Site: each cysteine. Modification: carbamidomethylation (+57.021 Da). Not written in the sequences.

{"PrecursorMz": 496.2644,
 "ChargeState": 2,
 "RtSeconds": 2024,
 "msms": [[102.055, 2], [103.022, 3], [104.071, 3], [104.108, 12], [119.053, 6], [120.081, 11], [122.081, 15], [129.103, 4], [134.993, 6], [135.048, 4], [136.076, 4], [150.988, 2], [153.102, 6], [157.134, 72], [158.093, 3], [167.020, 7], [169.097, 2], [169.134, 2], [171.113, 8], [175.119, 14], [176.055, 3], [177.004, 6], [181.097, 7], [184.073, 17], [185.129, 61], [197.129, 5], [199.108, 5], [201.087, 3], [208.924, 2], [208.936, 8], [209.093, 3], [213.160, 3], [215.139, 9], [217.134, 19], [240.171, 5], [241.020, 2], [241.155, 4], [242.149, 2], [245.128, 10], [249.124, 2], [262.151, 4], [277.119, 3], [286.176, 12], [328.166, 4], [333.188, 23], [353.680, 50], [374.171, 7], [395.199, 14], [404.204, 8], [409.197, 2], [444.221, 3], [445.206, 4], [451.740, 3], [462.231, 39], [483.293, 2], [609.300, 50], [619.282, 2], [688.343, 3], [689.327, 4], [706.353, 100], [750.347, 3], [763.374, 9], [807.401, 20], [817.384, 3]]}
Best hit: ALTPFEASR
Probability: 0.99
Also possible: none close
Molecular formula: C44H70N12O14 | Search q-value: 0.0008 | Species: Macrostomum lignano | Measured neutral mass: 990.514 Da | Residues the ladder does not order: A1-L2
Explained peaks:
ion	m/z
immonium E	102.06
immonium F	120.08
a2	157.13
y1-NH3	158.09
internal-TP-CO	171.11
y1	175.12
internal-TP-H2O	181.10
b2	185.13
internal-LT-H2O	197.13
internal-TP	199.11
internal-EA	201.09
internal-LT	215.14
y2-NH3	245.13
internal-FE-CO	249.12
y2	262.15
internal-FE	277.12
b3	286.18
y3	333.19
y6++	353.68
internal-PFE	374.17
y7-H2O++	395.20
y7++	404.20
y4-H2O	444.22
y4-NH3	445.21
y8-H2O++	451.74
y4	462.23
y5	609.30
y6-H2O	688.34
y6-NH3	689.33
y6	706.35
y7	807.40

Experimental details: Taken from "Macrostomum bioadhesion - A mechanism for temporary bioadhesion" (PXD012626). Sample source (organism): Macrostomum lignano. The study identifies the proteins behind temporary adhesion in the flatworm Macrostomum lignano. Adhesive footprints from intact and tail-amputated worms, deglycosylated tail tissue, and lectin PNA pull-downs with blocked-lectin controls were analysed by LC-MS/MS after digestion with different proteases. Cleaved with trypsin. Acquisition: HCD on Q Exactive.